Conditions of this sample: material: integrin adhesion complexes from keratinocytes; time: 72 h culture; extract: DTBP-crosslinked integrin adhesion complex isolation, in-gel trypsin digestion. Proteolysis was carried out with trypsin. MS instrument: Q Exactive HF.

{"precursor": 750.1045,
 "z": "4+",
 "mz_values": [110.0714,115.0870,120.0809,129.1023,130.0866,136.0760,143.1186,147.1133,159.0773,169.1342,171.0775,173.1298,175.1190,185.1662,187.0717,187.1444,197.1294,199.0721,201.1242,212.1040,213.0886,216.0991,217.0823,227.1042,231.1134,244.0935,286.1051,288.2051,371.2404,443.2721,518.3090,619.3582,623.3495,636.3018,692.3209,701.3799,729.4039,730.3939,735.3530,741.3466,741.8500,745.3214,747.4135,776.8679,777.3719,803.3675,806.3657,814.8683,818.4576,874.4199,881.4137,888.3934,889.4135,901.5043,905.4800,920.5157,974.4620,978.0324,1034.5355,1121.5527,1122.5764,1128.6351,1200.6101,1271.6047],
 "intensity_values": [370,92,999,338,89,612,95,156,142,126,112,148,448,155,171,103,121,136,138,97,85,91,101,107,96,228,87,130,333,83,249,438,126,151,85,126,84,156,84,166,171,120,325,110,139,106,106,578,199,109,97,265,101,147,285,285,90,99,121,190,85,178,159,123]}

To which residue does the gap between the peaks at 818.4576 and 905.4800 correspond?
The spacing of 87.0224 matches serine (S), whose residue mass is 87.0320.

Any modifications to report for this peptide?
No.

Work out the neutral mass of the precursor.
In daltons, 2996.389, from (m/z − 1.00728) × 4.

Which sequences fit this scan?
1. NEEKEDLRGEAPEMFTSESAQTFPVR [confident, 99%]

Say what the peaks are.
120.0809 → immonium F
814.8683 → b14(2+)
175.1190 → y1
619.3582 → y5
371.2404 → y3
747.4135 → y6
905.4800 → y8
888.3934 → b15(2+)
518.3090 → y4
244.0935 → b2
818.4576 → y7
1121.5527 → y10
187.0717 → internal-GE
741.8500 → y13-18(2+)
730.3939 → y6-17
636.3018 → b11(2+)
159.0773 → internal-SA
199.0721 → internal-SE-18
169.1342 → internal-PV-28
1271.6047 → b11
1034.5355 → y9
197.1294 → internal-PV
227.1042 → internal-PE
806.3657 → b14-17(2+)
217.0823 → internal-SE
216.0991 → a2
729.4039 → y6-18

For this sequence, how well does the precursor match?
The expected m/z is 750.1028, making the error +2.2 ppm.

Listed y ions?
y1, y3, y4, y5, y6, y7, y8, y9 and y10.

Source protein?
Thrombospondin type-1 domain-containing protein 4 (THSD4, Q6ZMP0), residues 567 to 592.

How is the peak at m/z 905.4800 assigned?
You are looking at y8 at m/z 905.4800, which corresponds to the last 8 residues (SAQTFPVR), charge 1+.